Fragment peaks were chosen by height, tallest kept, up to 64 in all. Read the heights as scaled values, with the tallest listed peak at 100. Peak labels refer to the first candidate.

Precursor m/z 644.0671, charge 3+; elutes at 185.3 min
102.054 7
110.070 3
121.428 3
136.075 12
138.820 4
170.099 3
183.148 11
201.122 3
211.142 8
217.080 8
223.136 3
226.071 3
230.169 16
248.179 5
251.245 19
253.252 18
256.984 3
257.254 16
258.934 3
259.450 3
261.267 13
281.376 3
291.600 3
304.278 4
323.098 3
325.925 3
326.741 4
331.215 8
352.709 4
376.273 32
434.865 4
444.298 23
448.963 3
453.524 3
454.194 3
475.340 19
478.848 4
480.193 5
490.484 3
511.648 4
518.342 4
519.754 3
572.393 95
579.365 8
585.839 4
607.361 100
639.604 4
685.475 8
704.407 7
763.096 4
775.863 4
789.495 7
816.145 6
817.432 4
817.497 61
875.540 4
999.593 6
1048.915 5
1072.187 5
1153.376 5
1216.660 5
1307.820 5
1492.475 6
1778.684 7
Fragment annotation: 376.273 -> y1 +K[TMT6plex]; 475.340 -> y2 +V; 572.393 -> y3 +P; 685.475 -> y4 +I; 331.215 -> b1 +[TMT6plex]-T; 444.298 -> b2 +L; 607.361 -> b3 +Y; 704.407 -> b4 +P; 817.497 -> b5 +L; 999.593 -> b7-H2O; 579.365 -> a3; 183.148 -> internal PL-CO; 201.122 -> internal LS; 211.142 -> internal PL; 217.080 -> internal SE; 102.054 -> imm E; 136.075 -> imm Y; 230.169 -> whole tag
Proposed peptides:
1) [TMT6plex]-TLYPLLSEVIPVK[TMT6plex] (confidence 0.99)
Molecular formula: C87[13C]8H158N16[15N]2O23
Explained intensity: 65%
Bonds covered: 9 of 12
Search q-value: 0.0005
Neutral mass: 1929.179 Da

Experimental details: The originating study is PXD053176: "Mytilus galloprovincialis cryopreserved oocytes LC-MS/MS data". Species: Mytilus galloprovincialis. Experimental condition: material: oocytes; multiplexed conditions: seawater control, DMSO 1.5 M, ethylene glycol 1.5 M, each cryoprotectant with flash freezing or monitored slow freezing; fraction: 7. Proteins were cut into peptides with trypsin. Instrument used: LTQ Orbitrap Elite.